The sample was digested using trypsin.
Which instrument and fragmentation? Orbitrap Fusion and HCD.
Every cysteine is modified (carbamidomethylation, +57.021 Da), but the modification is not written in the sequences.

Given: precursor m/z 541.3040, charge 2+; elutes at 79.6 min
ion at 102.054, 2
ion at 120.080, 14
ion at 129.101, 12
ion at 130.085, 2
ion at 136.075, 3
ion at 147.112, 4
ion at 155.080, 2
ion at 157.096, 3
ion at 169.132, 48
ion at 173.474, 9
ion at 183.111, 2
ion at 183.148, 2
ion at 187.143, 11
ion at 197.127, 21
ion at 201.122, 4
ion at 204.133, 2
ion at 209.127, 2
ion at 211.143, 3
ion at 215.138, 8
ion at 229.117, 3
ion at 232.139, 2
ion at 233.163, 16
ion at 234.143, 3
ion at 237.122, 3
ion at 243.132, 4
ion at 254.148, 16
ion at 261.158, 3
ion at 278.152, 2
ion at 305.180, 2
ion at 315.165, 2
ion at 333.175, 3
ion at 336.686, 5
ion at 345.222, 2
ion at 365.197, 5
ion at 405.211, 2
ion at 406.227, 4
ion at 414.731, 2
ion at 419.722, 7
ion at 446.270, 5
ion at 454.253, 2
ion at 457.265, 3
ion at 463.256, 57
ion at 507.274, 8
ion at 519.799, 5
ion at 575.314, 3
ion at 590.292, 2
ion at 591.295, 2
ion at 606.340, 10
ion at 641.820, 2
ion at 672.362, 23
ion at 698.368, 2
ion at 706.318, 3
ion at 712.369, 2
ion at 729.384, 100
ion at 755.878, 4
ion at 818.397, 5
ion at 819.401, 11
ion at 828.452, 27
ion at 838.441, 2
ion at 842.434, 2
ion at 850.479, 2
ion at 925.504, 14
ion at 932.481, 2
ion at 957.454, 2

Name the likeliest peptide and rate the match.
[Carbamyl]-IPVGPETLGR
Conf.: strong

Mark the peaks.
{"imm E": 102.054, "a1": 129.101, "internal-GP": 155.080, "b1": 157.096, "internal-PV-CO": 169.132, "internal-TL-CO": 187.143, "internal-PV": 197.127, "internal-TL": 215.138, "y2": 232.139, "b2": 254.148, "y6++": 336.686, "y3": 345.222, "y7++": 365.197, "y8++": 414.731, "y4": 446.270, "y9-H2O++": 454.253, "y9++": 463.256, "y5": 575.314, "y6": 672.362, "y7": 729.384, "y8": 828.452, "y9": 925.504}

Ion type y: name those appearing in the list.
y2, y3, y4, y5, y6, y7, y8 and y9.

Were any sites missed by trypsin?
None.